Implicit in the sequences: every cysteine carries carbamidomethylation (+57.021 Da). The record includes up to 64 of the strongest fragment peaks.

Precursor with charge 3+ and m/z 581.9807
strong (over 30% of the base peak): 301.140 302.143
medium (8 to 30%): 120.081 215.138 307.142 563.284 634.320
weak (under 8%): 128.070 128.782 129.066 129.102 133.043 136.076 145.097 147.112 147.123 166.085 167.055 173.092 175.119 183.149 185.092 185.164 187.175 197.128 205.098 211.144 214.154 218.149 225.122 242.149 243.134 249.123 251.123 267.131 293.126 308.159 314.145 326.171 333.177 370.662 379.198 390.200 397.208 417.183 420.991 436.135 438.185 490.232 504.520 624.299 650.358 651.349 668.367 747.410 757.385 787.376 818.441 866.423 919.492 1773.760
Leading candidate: QLLQANPILESFGN(deam)AK
Est. probability: 0.90
Formula: C78H126N20O25; Precursor error: -0.0 ppm; Bond coverage: 8 of 15; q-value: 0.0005; Protein match: Myosin-10 (Myh10, Q9JLT0); Measured neutral mass: 1742.920 Da; Order not fixed by the main ion series: Q1-L2, L3-N6, P7-I8, L9-E10, S11-F12
Assigned peaks:
imm F 120.081
y1-H2O 129.102
y1 147.112
a2 214.154
y2 218.149
b2-NH3 225.122
b2 242.149
y3 333.177
y4 390.200
y6 624.299
b6-H2O 650.358
b6-NH3 651.349
b6 668.367
b7-H2O 747.410
y8 866.423

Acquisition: Organism: Rattus norvegicus. The protein sample was treated with trypsin for digestion. Mass spectrometer: Q Exactive. Fragment m/z values are singly charged equivalents where a charge could be assigned, and as recorded otherwise.